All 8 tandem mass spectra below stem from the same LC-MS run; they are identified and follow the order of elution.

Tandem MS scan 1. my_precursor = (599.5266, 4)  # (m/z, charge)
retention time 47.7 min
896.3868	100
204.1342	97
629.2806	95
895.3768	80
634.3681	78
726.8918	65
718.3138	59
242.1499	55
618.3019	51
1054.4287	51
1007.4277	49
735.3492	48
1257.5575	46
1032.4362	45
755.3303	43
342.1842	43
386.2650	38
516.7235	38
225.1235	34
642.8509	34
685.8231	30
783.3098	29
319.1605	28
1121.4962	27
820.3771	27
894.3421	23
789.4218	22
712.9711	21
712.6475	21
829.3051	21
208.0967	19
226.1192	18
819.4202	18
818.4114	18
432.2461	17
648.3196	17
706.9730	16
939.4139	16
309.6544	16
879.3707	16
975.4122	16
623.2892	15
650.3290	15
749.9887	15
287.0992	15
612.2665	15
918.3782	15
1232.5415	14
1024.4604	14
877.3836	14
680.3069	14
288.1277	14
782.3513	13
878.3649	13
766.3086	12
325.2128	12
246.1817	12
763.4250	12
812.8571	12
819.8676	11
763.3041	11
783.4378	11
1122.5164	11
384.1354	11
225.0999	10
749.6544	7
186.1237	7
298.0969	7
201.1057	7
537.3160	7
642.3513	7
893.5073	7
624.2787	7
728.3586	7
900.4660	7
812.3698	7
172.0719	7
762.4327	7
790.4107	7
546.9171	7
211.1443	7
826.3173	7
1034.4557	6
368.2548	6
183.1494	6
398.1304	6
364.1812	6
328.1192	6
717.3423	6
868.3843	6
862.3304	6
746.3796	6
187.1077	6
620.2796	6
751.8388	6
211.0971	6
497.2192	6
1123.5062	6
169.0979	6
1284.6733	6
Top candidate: LQNGDLDHMIPQHC[Carbamidomethyl]SSELDGK with an M+1 precursor, 0.90
Source protein: Metal cation symporter ZIP14 (SLC39A14, Q15043); Protein's organism: Homo sapiens; Neutral mass: 2394.077 Da (M+1 peak); Residues the ladder does not order: L1-Q2, G4-L6, H8-M9, P11-Q12, S16-E17
Labelled peaks: int. NG 172.0719, int. IP-CO 183.1494, y_2-H2O 186.1237, y_2-NH3 187.1077, y_2 204.1342, int. IP 211.1443, b_2-NH3 225.1235, int. PQ 226.1192, b_2 242.1499, int. NGD 287.0992, int. HC[Carbamidomethyl] 298.0969, y_3 319.1605, int. MIP 342.1842, int. DHM 384.1354, y_4 432.2461, int. LDHM 497.2192, y_9++ 516.7235, y_14+++ 546.9171, y_11-H2O++ 620.2796, y_11++ 629.2806, y_6 648.3196, y_18+++ 680.3069, y_12++ 685.8231, y_7-H2O 717.3423, y_19+++ 718.3138, y_7 735.3492, b_20+++ 749.9887, y_14++ 819.8676, y_15-H2O++ 868.3843, y_15++ 877.3836, y_8-NH3 878.3649, y_8-NH3 iso1 879.3707, y_8 895.3768, y_8 iso1 896.3868, b_9-NH3 1007.4277, b_9 1024.4604, y_9 1032.4362, y_11 1257.5575

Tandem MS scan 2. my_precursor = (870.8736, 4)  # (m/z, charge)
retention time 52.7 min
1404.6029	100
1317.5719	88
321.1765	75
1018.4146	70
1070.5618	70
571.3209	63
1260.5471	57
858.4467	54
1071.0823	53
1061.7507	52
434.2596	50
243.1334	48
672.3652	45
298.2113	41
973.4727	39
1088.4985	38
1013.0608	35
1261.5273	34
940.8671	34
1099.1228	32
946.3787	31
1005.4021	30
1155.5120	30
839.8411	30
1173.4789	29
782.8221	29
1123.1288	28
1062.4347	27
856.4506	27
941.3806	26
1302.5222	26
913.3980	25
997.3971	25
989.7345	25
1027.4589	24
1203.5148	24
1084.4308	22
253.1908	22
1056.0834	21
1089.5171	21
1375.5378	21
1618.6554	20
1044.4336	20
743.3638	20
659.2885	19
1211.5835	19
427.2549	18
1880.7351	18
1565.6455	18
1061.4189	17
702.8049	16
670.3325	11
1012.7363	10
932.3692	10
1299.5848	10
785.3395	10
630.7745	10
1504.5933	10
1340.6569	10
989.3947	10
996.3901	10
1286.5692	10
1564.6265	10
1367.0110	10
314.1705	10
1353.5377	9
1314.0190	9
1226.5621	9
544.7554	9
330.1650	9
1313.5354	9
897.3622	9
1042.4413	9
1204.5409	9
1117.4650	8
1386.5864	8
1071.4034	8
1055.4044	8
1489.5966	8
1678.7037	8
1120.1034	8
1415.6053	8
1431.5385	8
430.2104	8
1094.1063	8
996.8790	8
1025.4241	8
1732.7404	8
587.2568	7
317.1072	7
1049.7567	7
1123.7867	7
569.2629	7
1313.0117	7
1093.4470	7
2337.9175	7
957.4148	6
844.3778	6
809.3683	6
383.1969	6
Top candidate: IALESEGRPEEQMESDNC[Carbamidomethyl]SGGDDDWTHLSSK with an M+1 precursor, 0.90
Source protein: Sequestosome-1 (SQSTM1, Q13501); Protein's organism: Homo sapiens; Neutral mass: 3479.465 Da (M+1 peak); Residues the ladder does not order: I1-A2, G7-R8, P9-E11, S29-K31
Labelled peaks: int. LE 243.1334, b_3 298.2113, int. ALE 314.1705, int. SDN 317.1072, y_3 321.1765, int. LES 330.1650, b_4 427.2549, y_4 434.2596, y_9++ 544.7554, y_5 571.3209, y_11++ 630.7745, y_12++ 659.2885, b_12++ 670.3325, y_6 672.3652, y_13++ 702.8049, y_14++ 782.8221, y_15++ 839.8411, b_8 856.4506, y_7 858.4467, y_16++ 897.3622, y_17-NH3++ 932.3692, y_17++ 940.8671, y_25+++ 946.3787, y_8 973.4727, y_26+++ 989.3947, y_26+++ iso1 989.7345, y_18-H2O++ 996.3901, y_18-NH3++ 996.8790, y_18++ 1005.4021, y_27+++ 1018.4146, y_28+++ 1061.4189, y_28+++ iso1 1061.7507, y_9 1088.4985, y_29+++ 1099.1228, y_10 1203.5148, b_11 1211.5835, y_11 1260.5471, b_24-H2O++ 1302.5222, y_12 1317.5719, y_13-H2O 1386.5864, y_13 1404.6029, y_14 1564.6265, y_15 1678.7037, y_17 1880.7351

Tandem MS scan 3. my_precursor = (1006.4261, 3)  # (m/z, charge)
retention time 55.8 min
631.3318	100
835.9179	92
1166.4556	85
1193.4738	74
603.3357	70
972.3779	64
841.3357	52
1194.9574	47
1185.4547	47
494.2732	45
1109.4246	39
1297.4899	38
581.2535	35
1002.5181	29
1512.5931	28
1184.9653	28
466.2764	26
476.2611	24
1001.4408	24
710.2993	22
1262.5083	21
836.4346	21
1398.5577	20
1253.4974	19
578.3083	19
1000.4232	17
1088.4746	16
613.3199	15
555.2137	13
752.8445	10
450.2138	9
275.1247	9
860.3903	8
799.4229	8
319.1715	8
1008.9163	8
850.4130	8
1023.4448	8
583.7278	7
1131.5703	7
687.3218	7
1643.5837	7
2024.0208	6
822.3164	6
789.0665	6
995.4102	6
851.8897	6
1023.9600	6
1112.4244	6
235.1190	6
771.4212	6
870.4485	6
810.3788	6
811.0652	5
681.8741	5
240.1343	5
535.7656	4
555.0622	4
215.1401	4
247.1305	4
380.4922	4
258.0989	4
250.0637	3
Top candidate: AALTHHPAAMSNGNMNTMGHMMEMMGSR with an M+1 precursor, 0.90
Source protein: Cyclic AMP-responsive element-binding protein 5 (CREB5, Q02930); Protein's organism: Homo sapiens; Neutral mass: 3016.256 Da (M+1 peak); Residues the ladder does not order: A1-H5, P7-A8, M10-N14, G26-R28
Labelled peaks: int. LT 215.1401, int. HP 235.1190, int. PAA 240.1343, int. HH-CO 247.1305, int. HH 275.1247, y_3 319.1715, y_4 450.2138, a_5 466.2764, b_5-H2O 476.2611, b_5 494.2732, b_11-H2O++ 535.7656, y_9++ 555.2137, y_5 581.2535, y_10++ 583.7278, a_6 603.3357, b_6-H2O 613.3199, b_6 631.3318, b_14++ 687.3218, y_6 710.2993, b_15++ 752.8445, a_8 771.4212, b_8 799.4229, y_14++ 822.3164, y_7 841.3357, b_17++ 860.3903, b_9 870.4485, y_8 972.3779, parent-NH3+++ 1000.4232, b_21++ 1088.4746, y_9 1109.4246, y_10 1166.4556, y_22-NH3++ 1184.9653, y_22++ 1193.4738, y_23-NH3++ 1253.4974, y_11 1297.4899, y_12 1398.5577, y_13 1512.5931

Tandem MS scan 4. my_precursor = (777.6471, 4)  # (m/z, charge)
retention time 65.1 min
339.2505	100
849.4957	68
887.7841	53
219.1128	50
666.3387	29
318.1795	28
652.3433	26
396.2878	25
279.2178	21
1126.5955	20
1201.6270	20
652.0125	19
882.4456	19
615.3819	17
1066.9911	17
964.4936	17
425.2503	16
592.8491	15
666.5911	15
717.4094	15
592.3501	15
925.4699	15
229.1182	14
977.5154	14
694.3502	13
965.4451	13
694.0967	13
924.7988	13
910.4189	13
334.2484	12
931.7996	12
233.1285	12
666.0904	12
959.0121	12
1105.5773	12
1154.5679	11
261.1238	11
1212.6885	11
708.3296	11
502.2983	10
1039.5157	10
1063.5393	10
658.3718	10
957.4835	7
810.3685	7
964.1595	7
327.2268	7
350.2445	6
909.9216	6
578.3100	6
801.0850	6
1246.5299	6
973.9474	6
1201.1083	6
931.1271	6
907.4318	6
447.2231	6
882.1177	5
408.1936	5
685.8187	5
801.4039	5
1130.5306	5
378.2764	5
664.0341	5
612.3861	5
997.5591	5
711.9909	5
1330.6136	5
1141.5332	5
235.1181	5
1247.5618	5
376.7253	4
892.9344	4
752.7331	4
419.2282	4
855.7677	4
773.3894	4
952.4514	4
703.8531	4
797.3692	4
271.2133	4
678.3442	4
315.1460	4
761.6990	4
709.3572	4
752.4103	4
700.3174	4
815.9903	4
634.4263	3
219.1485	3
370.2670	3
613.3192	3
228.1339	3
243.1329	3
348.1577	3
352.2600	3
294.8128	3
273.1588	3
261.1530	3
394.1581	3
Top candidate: AFVEPYFKGDERETSLQNFPHIEVVR, 0.90
Error: +2.6 ppm; Source protein: DNA endonuclease RBBP8 (RBBP8, Q99708); Protein's organism: Homo sapiens; Neutral mass: 3106.559 Da; Residues the ladder does not order: A1-F2, P5-Y6, F7-K8, E11-F19, E23-R26
Labelled peaks: b_2 219.1128, b_3 318.1795, y_6++ 376.7253, int. PYF 408.1936, a_4 419.2282, y_7++ 425.2503, b_4 447.2231, y_4 502.2983, y_5 615.3819, y_16+++ 652.0125, y_16+++ iso1 652.3433, y_18+++ 709.3572, parent-NH3++++ 773.3894, y_20+++ 801.0850, y_7 849.4957, y_22+++ 887.7841, b_8-H2O 964.4936, y_16++ 977.5154, b_9 1039.5157, y_18++ 1063.5393, b_10 1154.5679, y_20++ 1201.1083

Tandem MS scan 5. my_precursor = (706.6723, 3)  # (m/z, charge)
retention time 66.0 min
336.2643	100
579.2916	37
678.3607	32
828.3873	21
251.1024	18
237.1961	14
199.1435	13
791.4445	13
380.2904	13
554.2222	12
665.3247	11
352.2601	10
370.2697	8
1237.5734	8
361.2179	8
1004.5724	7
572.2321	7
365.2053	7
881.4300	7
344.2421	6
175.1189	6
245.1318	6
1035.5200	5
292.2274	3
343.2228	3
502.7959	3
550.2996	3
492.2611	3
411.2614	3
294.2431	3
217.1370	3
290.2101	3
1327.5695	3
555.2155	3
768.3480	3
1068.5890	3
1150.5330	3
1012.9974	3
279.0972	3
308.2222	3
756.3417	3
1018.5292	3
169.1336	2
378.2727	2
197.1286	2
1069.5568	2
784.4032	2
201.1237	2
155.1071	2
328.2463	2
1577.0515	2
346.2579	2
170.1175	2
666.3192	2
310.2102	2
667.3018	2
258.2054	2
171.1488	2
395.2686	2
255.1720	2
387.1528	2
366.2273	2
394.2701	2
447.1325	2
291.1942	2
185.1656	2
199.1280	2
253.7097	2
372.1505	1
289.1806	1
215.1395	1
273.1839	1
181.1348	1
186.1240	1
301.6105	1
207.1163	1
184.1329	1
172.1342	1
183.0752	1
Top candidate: EAGENAPVLSDDELVSMSVR, 0.99
Error: +0.2 ppm; Source protein: Transcription factor MafK (MAFK, O60675); Protein's organism: Homo sapiens; Neutral mass: 2116.995 Da; Residues the ladder does not order: E1-E4, N5-A6, P7-V8, D12-E13, S18-V19
Labelled peaks: y_1 175.1189, b_2-H2O 183.0752, int. PVL 310.2102, y_3 361.2179, int. AGEN 372.1505, b_4 387.1528, int. SDDE 447.1325, y_4 492.2611, b_6-H2O 554.2222, b_6 572.2321, y_5 579.2916, y_6 678.3607, b_8 768.3480, y_7 791.4445, b_9 881.4300, y_9 1035.5200, y_10 1150.5330, y_11 1237.5734, b_13 1327.5695

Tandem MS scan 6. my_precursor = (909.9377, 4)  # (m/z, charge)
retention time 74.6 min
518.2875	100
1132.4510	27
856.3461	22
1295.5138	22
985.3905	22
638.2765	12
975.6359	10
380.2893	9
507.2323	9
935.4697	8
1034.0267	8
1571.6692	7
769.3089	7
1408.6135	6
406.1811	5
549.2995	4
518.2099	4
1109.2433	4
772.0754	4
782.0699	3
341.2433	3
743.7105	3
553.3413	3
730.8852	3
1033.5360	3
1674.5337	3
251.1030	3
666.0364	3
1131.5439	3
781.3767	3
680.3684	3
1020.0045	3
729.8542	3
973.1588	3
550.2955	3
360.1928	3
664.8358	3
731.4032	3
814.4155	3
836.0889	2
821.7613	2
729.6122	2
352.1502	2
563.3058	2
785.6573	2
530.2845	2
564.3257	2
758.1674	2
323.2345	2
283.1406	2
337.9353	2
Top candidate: SYTPKPNPVIREEDKDPVYLYFESMMTC[Carbamidomethyl]AR, 0.90
Error: +3.3 ppm; Source protein: MAX gene-associated protein (MGA, Q8IWI9); Protein's organism: Homo sapiens; Neutral mass: 3635.722 Da; Residues the ladder does not order: S1-Y2, P4-I10, R11-D16, P17-V18, C28-R30
Labelled peaks: b_2 251.1030, b_3 352.1502, int. PVY 360.1928, y_3 406.1811, y_4 507.2323, b_10++ 549.2995, y_5 638.2765, b_19+++ 743.7105, y_6 769.3089, y_7 856.3461, b_16++ 935.4697, y_8 985.3905, b_18++ 1033.5360, y_9 1132.4510, y_10 1295.5138, y_11 1408.6135, y_12 1571.6692

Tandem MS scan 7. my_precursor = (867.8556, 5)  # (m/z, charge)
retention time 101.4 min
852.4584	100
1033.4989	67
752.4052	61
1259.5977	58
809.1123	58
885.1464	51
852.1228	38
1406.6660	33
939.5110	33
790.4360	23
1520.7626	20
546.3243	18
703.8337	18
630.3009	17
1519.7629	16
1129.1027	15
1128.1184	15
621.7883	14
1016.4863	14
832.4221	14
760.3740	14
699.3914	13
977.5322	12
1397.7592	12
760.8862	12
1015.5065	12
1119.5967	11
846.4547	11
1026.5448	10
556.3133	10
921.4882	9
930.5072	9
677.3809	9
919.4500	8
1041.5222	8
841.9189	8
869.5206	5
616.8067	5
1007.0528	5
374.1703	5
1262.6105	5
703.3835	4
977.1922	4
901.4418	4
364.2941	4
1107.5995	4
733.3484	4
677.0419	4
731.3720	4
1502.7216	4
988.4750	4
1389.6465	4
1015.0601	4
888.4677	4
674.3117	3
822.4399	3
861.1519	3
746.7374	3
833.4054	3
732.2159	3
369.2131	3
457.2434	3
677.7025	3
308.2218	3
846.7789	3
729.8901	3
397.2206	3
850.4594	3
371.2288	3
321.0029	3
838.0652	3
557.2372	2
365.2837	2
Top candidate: VPYPVFESNPEFLYVEGLPEGIPFRSPTWFGIPRLER, 0.85
Error: +4.9 ppm; Source protein: General transcription factor II-I (GTF2I, P78347); Protein's organism: Homo sapiens; Neutral mass: 4334.242 Da; Residues the ladder does not order: V1-P4, P10-E11, G17-L18, P19-E20, G21-R25, S26-R37
Labelled peaks: int. PEF 374.1703, b_4 457.2434, b_5 556.3133, int. PVFESN 674.3117, y_17+++ 677.0419, y_11-H2O++ 677.3809, b_6 703.3835, y_12++ 729.8901, y_19+++ 752.4052, y_21+++ 809.1123, b_7 832.4221, y_22+++ 852.1228, y_22+++ iso1 852.4584, y_23+++ 885.1464, b_8-H2O 901.4418, b_8 919.4500, y_15-NH3++ 921.4882, y_24+++ 939.5110, y_25+++ 977.1922, y_16-H2O++ 977.5322, y_17++ 1015.0601, b_9-NH3 1016.4863, b_9 1033.4989, y_19-NH3++ 1119.5967, y_19++ 1128.1184, b_11 1259.5977, b_12-NH3 1389.6465, b_12 1406.6660, b_13-NH3 1502.7216, b_13 1519.7629, b_13 iso1 1520.7626

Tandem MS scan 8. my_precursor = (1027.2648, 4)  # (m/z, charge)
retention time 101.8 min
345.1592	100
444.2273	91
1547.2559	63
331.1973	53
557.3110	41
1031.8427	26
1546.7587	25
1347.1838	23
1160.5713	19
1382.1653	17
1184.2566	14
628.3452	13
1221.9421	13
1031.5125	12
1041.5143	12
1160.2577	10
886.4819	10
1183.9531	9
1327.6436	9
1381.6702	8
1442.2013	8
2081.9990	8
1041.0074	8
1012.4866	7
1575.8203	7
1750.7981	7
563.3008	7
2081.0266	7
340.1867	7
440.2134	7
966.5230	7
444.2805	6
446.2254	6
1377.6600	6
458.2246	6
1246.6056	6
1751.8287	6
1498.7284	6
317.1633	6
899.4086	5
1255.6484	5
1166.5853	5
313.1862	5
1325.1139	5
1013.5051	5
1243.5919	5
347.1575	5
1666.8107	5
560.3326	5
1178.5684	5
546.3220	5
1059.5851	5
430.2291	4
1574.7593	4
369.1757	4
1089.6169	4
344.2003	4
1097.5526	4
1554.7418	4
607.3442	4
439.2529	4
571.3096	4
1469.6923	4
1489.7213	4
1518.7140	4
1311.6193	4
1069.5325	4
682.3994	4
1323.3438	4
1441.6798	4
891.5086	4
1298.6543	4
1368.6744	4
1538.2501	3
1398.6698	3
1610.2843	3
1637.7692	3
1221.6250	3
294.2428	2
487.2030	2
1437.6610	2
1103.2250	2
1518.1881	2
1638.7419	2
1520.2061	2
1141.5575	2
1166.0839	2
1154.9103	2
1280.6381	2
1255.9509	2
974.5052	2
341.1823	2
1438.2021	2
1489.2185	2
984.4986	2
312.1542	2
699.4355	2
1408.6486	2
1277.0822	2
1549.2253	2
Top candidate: [Carbamyl]-GIMVLAGDTLPIEVYC[Carbamidomethyl]HLPVMC[Carbamidomethyl]EDRNLPYVYIPSK, 0.90
Error: +2.8 ppm; Source protein: H/ACA ribonucleoprotein complex subunit 2 (NHP2, Q9NX24); Protein's organism: Homo sapiens; Neutral mass: 4105.030 Da; Residues the ladder does not order: G1-M3, G7-L10, P11-I12, E13-V14, Y15-C16, P19-L27, P28-V30, P33-K35
Labelled peaks: y_3-H2O 313.1862, a_3 317.1633, y_3 331.1973, int. PIE 340.1867, int. IMV 344.2003, b_3 345.1592, int. PIEV 439.2529, b_4 444.2273, y_4 444.2805, b_5 557.3110, y_5 607.3442, b_6 628.3452, y_8 966.5230, b_18++ 1013.5051, y_25+++ 1031.5125, y_25+++ iso1 1031.8427, y_17++ 1041.0074, y_17++ iso1 1041.5143, y_18++ 1097.5526, y_19++ 1166.0839, y_19++ iso1 1166.5853, y_31+++ 1221.6250, y_21++ 1327.6436, y_22-NH3++ 1368.6744, y_23++ 1441.6798, y_24-H2O++ 1489.2185, y_24-NH3++ 1489.7213, y_25-NH3++ 1538.2501, y_25++ 1546.7587, y_25++ iso1 1547.2559, y_13-H2O 1575.8203, b_28-H2O++ 1610.2843, y_17 2081.0266

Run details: organism=Homo sapiens. Sample conditions: strain: U2OS; treatment: untreated; time: 0 h; extract: His10-SUMO-2 conjugate purification (denaturing). The protease here was trypsin. The fragments were produced by HCD.